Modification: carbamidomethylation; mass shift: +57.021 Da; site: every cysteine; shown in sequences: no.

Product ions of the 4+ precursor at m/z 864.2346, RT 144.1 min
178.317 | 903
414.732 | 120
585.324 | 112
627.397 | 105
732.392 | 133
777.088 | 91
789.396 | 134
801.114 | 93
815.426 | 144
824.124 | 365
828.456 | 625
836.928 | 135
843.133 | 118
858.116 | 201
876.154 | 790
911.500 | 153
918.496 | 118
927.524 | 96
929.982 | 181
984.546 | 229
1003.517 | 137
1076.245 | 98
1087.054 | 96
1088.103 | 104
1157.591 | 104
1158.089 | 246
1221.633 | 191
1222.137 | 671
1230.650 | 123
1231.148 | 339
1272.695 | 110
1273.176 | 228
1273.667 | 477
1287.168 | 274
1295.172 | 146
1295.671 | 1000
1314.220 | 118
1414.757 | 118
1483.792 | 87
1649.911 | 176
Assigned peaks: 828.456: y7; 414.732: y7++; 927.524: y8; 984.546: y9; 911.500: z8; 1414.757: z28++; 824.124: b24+++; 843.133: b25+++; 876.154: b26+++; 1483.792: b29++; 627.397: c5; 1088.103: c21++; 1272.695: c25++
Ranked matches:
1. IVFLHHVLPGPASQSYGLAVAQLAGVPNEVITR - 60%
Precursor neutral mass: 3452.909 Da

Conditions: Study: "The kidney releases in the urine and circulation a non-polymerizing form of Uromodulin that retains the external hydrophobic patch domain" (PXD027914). The study asks whether a non-polymerizing form of uromodulin that keeps the external hydrophobic patch (THP+EHP) exists in urine and serum. Uromodulin was immunoprecipitated from human urine (after removing polymerizing THP) or from serum and digested with trypsin or chymotrypsin to map its C terminus by LC-MS/MS with different fragmentation modes. Experimental condition: organism: Homo sapiens; method: Orbitrap Fusion Lumos, trypsin digest, EThcD. The protein sample was treated with trypsin for digestion. The peptide ions were fragmented by EThcD.